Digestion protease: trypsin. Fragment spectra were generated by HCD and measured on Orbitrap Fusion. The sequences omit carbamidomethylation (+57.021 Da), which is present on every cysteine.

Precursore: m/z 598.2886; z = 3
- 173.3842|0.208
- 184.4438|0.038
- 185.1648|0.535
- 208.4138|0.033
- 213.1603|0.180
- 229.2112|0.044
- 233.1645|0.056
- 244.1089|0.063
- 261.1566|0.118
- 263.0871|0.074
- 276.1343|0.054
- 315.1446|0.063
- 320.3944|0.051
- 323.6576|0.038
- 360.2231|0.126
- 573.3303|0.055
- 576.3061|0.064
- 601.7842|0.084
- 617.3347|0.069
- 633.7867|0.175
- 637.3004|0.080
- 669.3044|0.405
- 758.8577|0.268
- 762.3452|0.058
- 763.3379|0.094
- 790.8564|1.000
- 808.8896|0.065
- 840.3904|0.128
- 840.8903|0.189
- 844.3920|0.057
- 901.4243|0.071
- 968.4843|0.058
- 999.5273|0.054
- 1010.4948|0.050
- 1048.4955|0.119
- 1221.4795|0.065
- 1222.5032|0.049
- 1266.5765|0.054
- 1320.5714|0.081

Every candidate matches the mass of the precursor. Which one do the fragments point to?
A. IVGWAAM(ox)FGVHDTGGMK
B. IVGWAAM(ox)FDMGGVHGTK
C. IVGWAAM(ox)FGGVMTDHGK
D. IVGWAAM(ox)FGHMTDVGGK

(D)
The b and y ions that match come to 10 for A, 9 for B, 10 for C and 12 for D.

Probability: 0.99
Assignments: {"y15^2": 790.8564, "a2": 185.1648, "y13^2": 669.3044, "y15-CH4SO^2": 758.8577, "y16^2 isotope": 840.8903, "b2": 213.1603, "y12^2": 633.7867, "y16^2": 840.3904, "y4": 360.2231, "y10": 1048.4955, "y3": 261.1566, "y12-CH4SO^2": 601.7842, "y13-NH3": 1320.5714, "y9": 901.4243, "y6": 576.3061, "GW internal": 244.1089, "GWA internal": 315.1446, "y14^2": 762.3452, "y12": 1266.5765}